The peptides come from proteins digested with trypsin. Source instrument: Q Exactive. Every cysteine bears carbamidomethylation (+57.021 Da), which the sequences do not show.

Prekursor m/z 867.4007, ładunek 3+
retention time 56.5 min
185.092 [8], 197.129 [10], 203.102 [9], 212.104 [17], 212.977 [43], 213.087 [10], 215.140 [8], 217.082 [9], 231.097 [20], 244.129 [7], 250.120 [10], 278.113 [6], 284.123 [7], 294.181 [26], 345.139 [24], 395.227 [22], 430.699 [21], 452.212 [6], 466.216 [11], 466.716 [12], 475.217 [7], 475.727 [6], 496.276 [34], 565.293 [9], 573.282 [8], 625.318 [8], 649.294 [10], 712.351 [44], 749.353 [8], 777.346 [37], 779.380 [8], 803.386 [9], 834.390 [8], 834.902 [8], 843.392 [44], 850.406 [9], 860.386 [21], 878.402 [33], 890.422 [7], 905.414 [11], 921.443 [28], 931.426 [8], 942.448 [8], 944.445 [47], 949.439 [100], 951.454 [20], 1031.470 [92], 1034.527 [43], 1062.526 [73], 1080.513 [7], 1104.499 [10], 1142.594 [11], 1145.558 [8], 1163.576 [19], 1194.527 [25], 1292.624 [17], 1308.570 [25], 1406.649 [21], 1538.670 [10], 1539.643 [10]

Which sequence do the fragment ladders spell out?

The precursor ion (m/z 867.4007, charge 3+) has a neutral mass of 2599.180 Da.

The y series is read from the C-terminus and starts from water plus a proton (19.018):
y2 294.181: +275.163 = tentatively F + K, order unknown
y3 395.227: +101.046 = T
y4 496.276: +101.049 = T
y5 625.318: +129.042 = E
y6 712.351: +87.033 = S
y7 843.392: +131.041 = M
y8 944.445: +101.053 = T
y9 1031.470: +87.025 = S
y10 1194.527: +163.057 = Y
y11 1308.570: +114.043 = N
y13 1538.670: +230.100 = tentatively E + T, or M + V, order unknown
From: last y ion; to: whole peptide (MH+); difference: 1061.52 = a gap, left open

b ions in order from the N-terminus, measured from a proton (1.007):
b 649.294: +648.287 = a gap, left open
b 777.346: +128.052 = Q
b 878.402: +101.056 = T
b 949.439: +71.037 = A
b 1062.526: +113.087 = L/I
b 1163.576: +101.050 = T
b 1292.624: +129.048 = E
b 1406.649: +114.025 = N

Reading, N- to C-terminus: <gap 648.287>QTALTENYSTMSETT<gap 275.163> (unresolved stretches are given as masses). L stands for leucine or isoleucine, which have the same mass.

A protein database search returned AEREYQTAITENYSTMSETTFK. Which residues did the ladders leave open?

AEREY weighs 648.287, for the gap of 648.287.
FK weighs 275.163, for the gap of 275.163.
Whole peptide: calculated 2599.175 Da, measured 2599.180.

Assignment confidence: 99%
Ions assigned: 185.092 is int. TT-18, 197.129 is int. IT-18, 203.102 is int. TT, 213.087 is int. TE-18, 215.140 is int. IT, 217.082 is int. SE, 231.097 is int. TE, 250.120 is int. NY-28, 278.113 is int. NY, 294.181 is y2, 345.139 is int. TEN, 395.227 is y3, 430.699 is b7-18^2, 466.216 is b8-18^2, 466.716 is b8-17^2, 475.217 is b8^2, 496.276 is y4, 573.282 is b10-18^2, 625.318 is y5, 649.294 is b5, 712.351 is y6, 749.353 is a6, 777.346 is b6, 843.392 is y7, 850.406 is a7, 860.386 is b7-18, 878.402 is b7, 921.443 is a8, 931.426 is b8-18, 944.445 is y8, 949.439 is b8, 1031.470 is y9, 1034.527 is a9, 1062.526 is b9, 1145.558 is b10-18, 1163.576 is b10, 1194.527 is y10, 1292.624 is b11, 1308.570 is y11, 1406.649 is b12, 1538.670 is y13